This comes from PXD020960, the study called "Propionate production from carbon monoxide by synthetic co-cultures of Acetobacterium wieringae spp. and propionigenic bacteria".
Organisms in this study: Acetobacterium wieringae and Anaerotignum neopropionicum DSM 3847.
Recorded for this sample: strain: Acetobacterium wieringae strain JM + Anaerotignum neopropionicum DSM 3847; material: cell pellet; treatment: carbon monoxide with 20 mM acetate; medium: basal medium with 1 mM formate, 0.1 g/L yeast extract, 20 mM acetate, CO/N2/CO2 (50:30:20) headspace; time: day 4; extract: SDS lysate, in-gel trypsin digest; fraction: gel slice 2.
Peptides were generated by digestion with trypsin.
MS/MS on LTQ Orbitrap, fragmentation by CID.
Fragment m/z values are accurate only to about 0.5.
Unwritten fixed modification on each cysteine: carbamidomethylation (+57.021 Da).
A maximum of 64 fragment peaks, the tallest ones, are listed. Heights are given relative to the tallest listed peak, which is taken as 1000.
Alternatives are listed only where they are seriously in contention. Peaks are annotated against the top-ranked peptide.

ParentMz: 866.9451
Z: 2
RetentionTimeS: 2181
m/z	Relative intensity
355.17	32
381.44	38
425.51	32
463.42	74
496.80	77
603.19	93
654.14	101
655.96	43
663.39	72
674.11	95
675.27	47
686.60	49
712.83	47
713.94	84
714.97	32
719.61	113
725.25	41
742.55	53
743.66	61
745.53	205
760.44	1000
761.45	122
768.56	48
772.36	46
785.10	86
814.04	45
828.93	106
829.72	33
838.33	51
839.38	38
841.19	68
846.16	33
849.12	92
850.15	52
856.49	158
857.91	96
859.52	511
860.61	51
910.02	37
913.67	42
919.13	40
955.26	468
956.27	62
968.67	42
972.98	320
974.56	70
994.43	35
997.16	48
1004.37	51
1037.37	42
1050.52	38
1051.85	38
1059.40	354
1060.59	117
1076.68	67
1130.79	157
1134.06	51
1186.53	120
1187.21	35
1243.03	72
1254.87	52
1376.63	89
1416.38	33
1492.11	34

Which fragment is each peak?
ion	m/z
y4	463.42
b6	603.19
y6	663.39
b7	674.11
b7 M+1	675.27
y7-H2O	742.55
y7	760.44
b9-H2O	856.49
precursor-H2O++	857.91
y8	859.52
y8 M+1	860.61
y9	972.98
y10	1059.40
y10 M+1	1060.59
y11	1130.79
y13	1376.63

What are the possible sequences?
AGEVDMASIVPSLTSQK (secure, 99%)

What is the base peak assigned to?
m/z: 760.44 | Ion: y7 | Description: the last 7 residues (PSLTSQK), charge 1+

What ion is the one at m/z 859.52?
m/z 859.52 corresponds to y8, i.e. the last 8 residues (VPSLTSQK), charge 1+.